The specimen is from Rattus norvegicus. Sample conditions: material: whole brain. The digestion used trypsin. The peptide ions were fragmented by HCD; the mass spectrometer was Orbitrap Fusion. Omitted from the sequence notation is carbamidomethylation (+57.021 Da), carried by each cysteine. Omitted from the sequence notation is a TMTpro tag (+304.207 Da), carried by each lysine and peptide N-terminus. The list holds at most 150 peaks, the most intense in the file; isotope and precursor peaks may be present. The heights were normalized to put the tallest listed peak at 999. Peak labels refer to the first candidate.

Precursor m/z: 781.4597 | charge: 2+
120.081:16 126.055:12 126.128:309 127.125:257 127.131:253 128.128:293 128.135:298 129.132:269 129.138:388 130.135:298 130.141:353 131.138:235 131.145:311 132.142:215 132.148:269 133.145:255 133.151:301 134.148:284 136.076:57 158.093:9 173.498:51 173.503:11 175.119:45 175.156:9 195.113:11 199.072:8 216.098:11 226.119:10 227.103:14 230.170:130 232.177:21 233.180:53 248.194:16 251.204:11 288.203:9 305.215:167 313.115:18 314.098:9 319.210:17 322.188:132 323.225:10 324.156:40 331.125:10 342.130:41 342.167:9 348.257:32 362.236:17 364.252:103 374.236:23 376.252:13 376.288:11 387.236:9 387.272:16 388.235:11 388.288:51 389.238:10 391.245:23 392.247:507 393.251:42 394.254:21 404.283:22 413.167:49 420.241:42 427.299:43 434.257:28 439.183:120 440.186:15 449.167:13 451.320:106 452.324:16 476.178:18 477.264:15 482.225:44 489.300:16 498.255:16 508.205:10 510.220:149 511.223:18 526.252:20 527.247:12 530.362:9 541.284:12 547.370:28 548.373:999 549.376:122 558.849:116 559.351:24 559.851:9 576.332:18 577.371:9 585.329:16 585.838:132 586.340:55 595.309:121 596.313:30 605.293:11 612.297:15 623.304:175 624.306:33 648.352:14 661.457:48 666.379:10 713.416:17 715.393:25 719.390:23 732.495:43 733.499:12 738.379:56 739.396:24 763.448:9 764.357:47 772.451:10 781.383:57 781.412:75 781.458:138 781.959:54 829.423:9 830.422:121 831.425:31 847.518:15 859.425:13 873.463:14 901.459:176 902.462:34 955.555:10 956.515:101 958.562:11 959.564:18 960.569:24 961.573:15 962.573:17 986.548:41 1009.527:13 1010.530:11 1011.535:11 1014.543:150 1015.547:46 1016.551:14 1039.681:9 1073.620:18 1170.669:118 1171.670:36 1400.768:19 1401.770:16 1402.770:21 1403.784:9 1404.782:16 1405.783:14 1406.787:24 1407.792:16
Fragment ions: 548.373 y2 | 392.247 b1 | 129.138 tag reporter | 130.141 tag reporter | 131.145 tag reporter | 126.128 tag reporter | 133.151 tag reporter | 128.135 tag reporter | 130.135 tag reporter | 128.128 tag reporter | 134.148 tag reporter | 129.132 tag reporter | 132.148 tag reporter | 127.125 tag reporter | 133.145 tag reporter | 127.131 tag reporter | 131.138 tag reporter | 132.142 tag reporter | 901.459 b6 | 623.304 int PPEDAI | 305.215 cleaved tag | 1014.543 b7 | 510.220 int PPEDA | 781.458 p++ | 585.838 y8++ | 549.376 y2 M+1 | 830.422 b5 | 439.183 int PPED | 1170.669 y8 | 451.320 y1 | 364.252 a1 | 586.340 y8++ M+1 | 781.959 p++ M+1 | 413.167 int PEDA | 661.457 y3 | 1015.547 b7 M+1 | 732.495 y4 | 393.251 b1 M+1 | 986.548 a7 | 342.130 int PED | 324.156 int PPE | 1171.670 y8 M+1 | 902.462 b6 M+1 | 624.306 int PPEDAI M+1 | 831.425 b5 M+1 | 715.393 b4 | 394.254 b1 M+2 | 526.252 int PEDAI | 1073.620 y7 | 511.223 int PPEDA M+1 | 489.300 b2 | 452.324 y1 M+1 | 847.518 y5 | 440.186 int PPED M+1 | 873.463 a6 | 1016.551 b7 M+2 | 227.103 int PE | 733.499 y4 M+1 | 195.113 int PP | 958.562 y6-H2O | 772.451 p-H2O++ | 530.362 y2-H2O
Suggested sequence: SPPEDAIPK
Posterior probability: 99%
PTMs: only the fixed ones; Precursor error: +2.6 ppm; Matched intensity: 79%; Bond coverage: 7 of 8; Species: Rattus norvegicus; Order taken from the database: P3-E4